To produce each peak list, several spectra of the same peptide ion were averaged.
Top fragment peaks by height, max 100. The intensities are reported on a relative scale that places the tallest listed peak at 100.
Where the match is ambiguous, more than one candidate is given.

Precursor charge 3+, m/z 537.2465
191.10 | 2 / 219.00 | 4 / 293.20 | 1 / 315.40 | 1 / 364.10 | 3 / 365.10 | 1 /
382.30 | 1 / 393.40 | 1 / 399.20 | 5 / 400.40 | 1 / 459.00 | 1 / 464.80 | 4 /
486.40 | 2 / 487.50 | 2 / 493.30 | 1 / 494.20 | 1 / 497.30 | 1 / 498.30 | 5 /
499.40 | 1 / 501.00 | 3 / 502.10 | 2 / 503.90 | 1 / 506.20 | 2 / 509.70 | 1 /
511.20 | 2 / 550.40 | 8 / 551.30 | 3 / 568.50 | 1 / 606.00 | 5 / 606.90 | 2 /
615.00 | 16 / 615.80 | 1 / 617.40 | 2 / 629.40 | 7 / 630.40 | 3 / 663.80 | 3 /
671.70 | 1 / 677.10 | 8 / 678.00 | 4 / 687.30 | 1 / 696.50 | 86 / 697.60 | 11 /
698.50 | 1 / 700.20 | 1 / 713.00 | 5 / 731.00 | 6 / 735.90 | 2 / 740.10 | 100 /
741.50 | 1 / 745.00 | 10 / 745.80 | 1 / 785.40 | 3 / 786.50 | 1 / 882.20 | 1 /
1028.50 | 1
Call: MSYEAGWGVMVSHR 0.99
Calculated mass: 1608.7177 Da; Explained intensity: 73%; Backbone bonds with an ion: 9 of 13; Protein match: Enolase 1-1 (eno101, P40370); Protein positions: 361-374; Species: Schizosaccharomyces pombe
Labelled peaks: 191.10 a2, 219.00 b2, 364.10 b3-H2O, 365.10 b3-H2O iso1, 399.20 y3, 400.40 y3 iso1, 498.30 y4, 499.40 y4 iso1, 511.20 b4, 550.40 y10++, 615.00 y11++, 629.40 y5, 630.40 y5 iso1, 696.50 y12++, 731.00 y13-H2O++, 740.10 y13++, 785.40 y7, 786.50 y7 iso1, 1028.50 y9

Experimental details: The sample originates from Schizosaccharomyces pombe. How were the ions fragmented? By CID. The fragment scans are low resolution (about ±0.5 m/z).